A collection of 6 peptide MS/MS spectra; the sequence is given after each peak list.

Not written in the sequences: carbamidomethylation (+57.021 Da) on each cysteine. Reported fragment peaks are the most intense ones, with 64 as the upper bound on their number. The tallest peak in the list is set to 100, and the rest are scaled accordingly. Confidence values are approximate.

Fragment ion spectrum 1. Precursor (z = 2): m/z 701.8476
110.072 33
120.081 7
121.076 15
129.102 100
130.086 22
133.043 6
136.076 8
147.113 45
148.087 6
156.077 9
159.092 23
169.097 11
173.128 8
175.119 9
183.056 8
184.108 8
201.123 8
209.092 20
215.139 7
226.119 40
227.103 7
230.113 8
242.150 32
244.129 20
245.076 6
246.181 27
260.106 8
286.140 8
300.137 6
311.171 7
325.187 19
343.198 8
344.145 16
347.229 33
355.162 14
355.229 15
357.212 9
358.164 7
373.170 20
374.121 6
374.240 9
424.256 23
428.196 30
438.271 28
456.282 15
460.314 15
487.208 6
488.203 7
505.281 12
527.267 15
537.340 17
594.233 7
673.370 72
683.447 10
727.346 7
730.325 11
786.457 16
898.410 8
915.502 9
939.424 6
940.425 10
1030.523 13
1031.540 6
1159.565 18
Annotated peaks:
- 129.102: y1-H2O
- 673.370: y6
- 147.113: y1
- 226.119: b2-H2O
- 428.196: int. PAMQ
- 246.181: y2
- 130.086: y1-NH3
- 373.170: b3
- 244.129: b2
- 1159.565: y10
- 786.457: y7
- 527.267: int. PAMQV
- 355.162: b3-H2O
- 1030.523: y9
- 505.281: y4
- 730.325: b6
- 915.502: y8
- 374.240: y3
- 357.212: y3-NH3
- 898.410: b8
- 488.203: b4
- 227.103: b2-NH3
- 300.137: int. PAM
- 374.121: int. EDE
Candidate peptides:
- DKEDELPAMQVK | very strong, 99%
Elemental formula: C59H99N15O22S

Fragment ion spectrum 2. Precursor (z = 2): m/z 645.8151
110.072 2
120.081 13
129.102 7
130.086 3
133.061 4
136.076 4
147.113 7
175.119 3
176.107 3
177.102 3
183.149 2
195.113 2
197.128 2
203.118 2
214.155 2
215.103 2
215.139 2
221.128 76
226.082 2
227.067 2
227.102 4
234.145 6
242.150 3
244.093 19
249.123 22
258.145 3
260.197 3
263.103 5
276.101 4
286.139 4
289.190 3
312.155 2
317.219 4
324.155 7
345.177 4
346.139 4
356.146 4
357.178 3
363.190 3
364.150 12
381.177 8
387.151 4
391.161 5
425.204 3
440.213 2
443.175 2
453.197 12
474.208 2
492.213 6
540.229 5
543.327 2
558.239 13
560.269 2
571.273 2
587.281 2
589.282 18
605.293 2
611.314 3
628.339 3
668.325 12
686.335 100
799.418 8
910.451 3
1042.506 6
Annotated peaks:
- 686.335: y6
- 221.128: a2
- 249.123: b2
- 244.093: int. DQ
- 589.282: y5
- 120.081: imm. F
- 668.325: y6-H2O
- 364.150: b3
- 453.197: int. PPEE
- 799.418: y7
- 324.155: int. PPE
- 147.113: y1
- 129.102: y1-H2O
- 1042.506: y9
- 234.145: y2
- 492.213: b4
- 263.103: int. FD
- 540.229: int. PPEES
- 391.161: int. FDQ
- 345.177: y3-H2O
- 356.146: int. PEE
- 346.139: b3-H2O
- 286.139: y5-H2O(2+)
- 227.102: int. PE
- 130.086: y1-NH3
- 363.190: y3
- 910.451: y8-NH3
- 357.178: int. DQL
- 242.150: int. QL
- 195.113: int. PP
- 214.155: int. QL-CO
- 571.273: y5-H2O
- 443.175: int. PEES
- 605.293: b5
- 587.281: b5-H2O
Candidate peptides:
- TFDQLPPEESK | very strong, 99%
Elemental formula: C57H87N13O21

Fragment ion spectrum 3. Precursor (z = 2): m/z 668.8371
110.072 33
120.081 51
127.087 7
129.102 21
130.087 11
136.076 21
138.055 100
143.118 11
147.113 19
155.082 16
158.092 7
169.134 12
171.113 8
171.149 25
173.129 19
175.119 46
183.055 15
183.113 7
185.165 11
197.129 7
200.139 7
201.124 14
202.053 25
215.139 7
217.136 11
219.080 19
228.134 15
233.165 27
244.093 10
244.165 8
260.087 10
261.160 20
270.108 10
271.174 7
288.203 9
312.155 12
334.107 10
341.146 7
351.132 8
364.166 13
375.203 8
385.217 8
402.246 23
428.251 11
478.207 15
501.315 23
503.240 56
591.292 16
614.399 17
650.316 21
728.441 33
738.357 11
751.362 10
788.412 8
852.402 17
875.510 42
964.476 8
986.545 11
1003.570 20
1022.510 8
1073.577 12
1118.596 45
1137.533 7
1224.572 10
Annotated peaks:
- 120.081: imm. F
- 175.119: y1
- 1118.596: y9
- 875.510: y7
- 728.441: y6
- 402.246: y3
- 501.315: y4
- 1003.570: y8
- 219.080: b2
- 614.399: y5
- 155.082: b2-CH4SO
- 986.545: y8-NH3
- 270.108: b3-CH4SO
- 334.107: b3
- 288.203: y2
- 375.203: int. FNL
- 385.217: y3-NH3
- 271.174: y2-NH3
- 158.092: y1-NH3
Candidate peptides:
- AM[+15.9949]DQFNLVNLR | very strong, 99%
Elemental formula: C57H93N17O18S

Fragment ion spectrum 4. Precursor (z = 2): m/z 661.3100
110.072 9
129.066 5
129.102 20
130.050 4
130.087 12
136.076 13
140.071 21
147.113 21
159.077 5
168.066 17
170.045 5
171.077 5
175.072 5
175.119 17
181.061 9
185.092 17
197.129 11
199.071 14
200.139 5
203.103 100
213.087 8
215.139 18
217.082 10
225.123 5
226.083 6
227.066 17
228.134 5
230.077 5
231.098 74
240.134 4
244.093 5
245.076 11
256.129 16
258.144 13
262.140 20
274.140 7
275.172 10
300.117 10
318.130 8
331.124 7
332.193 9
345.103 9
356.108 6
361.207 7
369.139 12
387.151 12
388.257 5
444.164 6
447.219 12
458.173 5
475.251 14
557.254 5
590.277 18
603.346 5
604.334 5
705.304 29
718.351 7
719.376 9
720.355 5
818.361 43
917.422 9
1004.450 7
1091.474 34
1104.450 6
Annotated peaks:
- 203.103: a2
- 231.098: b2
- 705.304: y6
- 147.113: y1
- 129.102: y1-H2O
- 262.140: y2
- 590.277: y5
- 256.129: int. SSV-H2O
- 475.251: y4
- 130.087: y1-NH3
- 387.151: b4-H2O
- 300.117: b3-H2O
- 345.103: int. DDN
- 318.130: b3
- 213.087: b2-H2O
- 361.207: y3
- 274.140: int. SSV
Candidate peptides:
- TESSVIDDNVDK | very strong, 99%
Elemental formula: C53H88N14O25

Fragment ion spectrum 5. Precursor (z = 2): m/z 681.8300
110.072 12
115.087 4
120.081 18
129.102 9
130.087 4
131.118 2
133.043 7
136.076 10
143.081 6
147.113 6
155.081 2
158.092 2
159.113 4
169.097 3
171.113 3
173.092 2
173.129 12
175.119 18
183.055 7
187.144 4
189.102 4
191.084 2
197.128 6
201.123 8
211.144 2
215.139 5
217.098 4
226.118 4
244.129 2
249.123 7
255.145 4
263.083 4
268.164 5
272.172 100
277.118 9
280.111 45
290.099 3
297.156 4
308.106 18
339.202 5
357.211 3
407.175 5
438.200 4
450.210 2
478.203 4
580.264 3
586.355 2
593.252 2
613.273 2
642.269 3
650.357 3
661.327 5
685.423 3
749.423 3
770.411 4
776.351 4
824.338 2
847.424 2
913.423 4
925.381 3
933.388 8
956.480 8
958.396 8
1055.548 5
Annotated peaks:
- 272.172: y2
- 280.111: a2
- 175.119: y1
- 308.106: b2
- 120.081: imm. F
- 956.480: y9
- 133.043: a1
- 1055.548: y10
- 407.175: b3
- 255.145: y2-NH3
- 770.411: y7
- 290.099: b2-H2O
- 158.092: y1-NH3
Candidate peptides:
- CFVGEINGVDPR | strong, 90%
Elemental formula: C58H91N17O19S

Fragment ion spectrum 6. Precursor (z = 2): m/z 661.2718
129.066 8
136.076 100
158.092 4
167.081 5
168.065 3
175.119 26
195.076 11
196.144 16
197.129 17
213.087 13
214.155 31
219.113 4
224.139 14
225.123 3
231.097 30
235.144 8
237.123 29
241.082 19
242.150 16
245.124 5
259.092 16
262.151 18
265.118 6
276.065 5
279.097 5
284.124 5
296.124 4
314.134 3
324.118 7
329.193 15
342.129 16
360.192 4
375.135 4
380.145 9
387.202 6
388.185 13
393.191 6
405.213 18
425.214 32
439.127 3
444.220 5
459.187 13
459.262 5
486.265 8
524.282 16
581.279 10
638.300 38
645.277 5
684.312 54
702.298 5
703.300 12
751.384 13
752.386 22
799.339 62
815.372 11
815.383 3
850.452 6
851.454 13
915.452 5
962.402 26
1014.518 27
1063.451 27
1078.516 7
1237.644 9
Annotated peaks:
- 136.076: imm. Y
- 799.339: y6
- 684.312: y5
- 425.214: y3
- 231.097: a2
- 237.123: int. TY-CO
- 1063.451: y8
- 962.402: y7
- 175.119: y1
- 241.082: b2-H2O
- 262.151: y2
- 524.282: y4
- 342.129: b3-H2O
- 259.092: b2
- 380.145: int. TYD
- 265.118: int. TY
- 276.065: int. DC
- 279.097: int. YD
- 245.124: y2-NH3
- 375.135: int. DCV
- 158.092: y1-NH3
- 439.127: int. YDC
Candidate peptides:
- EETYDCVYSR | very strong, 99%
Elemental formula: C55H80N14O22S

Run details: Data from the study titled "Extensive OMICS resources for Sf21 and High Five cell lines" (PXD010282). Species in the dataset: Spodoptera frugiperda and Trichoplusia ni. Proteins were proteolysed with trypsin. Processing: isotope clusters collapsed and converted to charge 1; other peaks left as measured.